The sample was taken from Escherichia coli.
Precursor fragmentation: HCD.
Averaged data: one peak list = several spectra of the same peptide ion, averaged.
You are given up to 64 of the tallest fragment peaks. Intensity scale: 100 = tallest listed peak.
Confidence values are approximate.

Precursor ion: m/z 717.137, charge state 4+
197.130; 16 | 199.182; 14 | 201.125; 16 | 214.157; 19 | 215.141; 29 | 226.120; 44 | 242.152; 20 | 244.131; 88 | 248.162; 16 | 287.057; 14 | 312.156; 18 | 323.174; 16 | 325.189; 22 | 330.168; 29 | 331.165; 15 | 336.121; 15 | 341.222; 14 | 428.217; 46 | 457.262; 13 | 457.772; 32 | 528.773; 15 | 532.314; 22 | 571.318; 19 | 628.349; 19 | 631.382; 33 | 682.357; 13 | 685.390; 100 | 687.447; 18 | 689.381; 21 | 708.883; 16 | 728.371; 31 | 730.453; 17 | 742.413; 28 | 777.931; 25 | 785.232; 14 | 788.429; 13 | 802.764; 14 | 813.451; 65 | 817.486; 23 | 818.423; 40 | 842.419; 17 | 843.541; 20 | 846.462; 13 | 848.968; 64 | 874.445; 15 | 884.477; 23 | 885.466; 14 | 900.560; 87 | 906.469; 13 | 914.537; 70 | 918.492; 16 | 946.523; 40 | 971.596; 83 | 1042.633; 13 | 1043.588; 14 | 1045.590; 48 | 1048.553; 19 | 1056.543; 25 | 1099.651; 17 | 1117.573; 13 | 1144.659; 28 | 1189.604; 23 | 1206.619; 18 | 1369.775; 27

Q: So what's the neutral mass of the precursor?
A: 2864.519 Da, which is the difference m/z − 1.00728 multiplied by 4.

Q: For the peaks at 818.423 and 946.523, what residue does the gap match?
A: Observed difference: 128.100. Matching residue: lysine (K). Residue mass: 128.095.

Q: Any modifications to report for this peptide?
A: No modification to report.

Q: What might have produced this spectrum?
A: LTDLQQKDNLAAANPQVVKEMQGVVR - almost certain, 99%

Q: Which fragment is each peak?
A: 685.39 (y12++); 244.13 (internal KD); 813.45 (y15++); 848.97 (y16++); 1045.59 (y9+); 226.12 (internal PQ); 946.52 (y8+); 818.42 (y7+); 330.17 (b3+); 215.14 (b2+); 742.41 (y13++); 1144.66 (y10+); 1369.78 (y12+); 1056.54 (b9+); 777.93 (y14++); 884.48 (y24+++); 325.19 (internal PQV); 689.38 (y6+); 242.15 (internal LQ); 571.32 (b5+); 214.16 (internal LQ-CO); 628.35 (y11-NH3++); 312.16 (b3-H2O+); 197.13 (b2-H2O+); 528.77 (b9++); 457.26 (y12+++)

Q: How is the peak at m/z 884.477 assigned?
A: m/z 884.477 is labelled y24+++, which refers to the last 24 residues (DLQQKDNLAAANPQVVKEMQGVVR), charge 3+.

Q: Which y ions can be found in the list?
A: y6, y7, y8, y9, y10, y12, y13, y14, y15, y16 and y24.

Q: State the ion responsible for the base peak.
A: m/z 685.390 represents y12++, namely the last 12 residues (PQVVKEMQGVVR), charge 2+.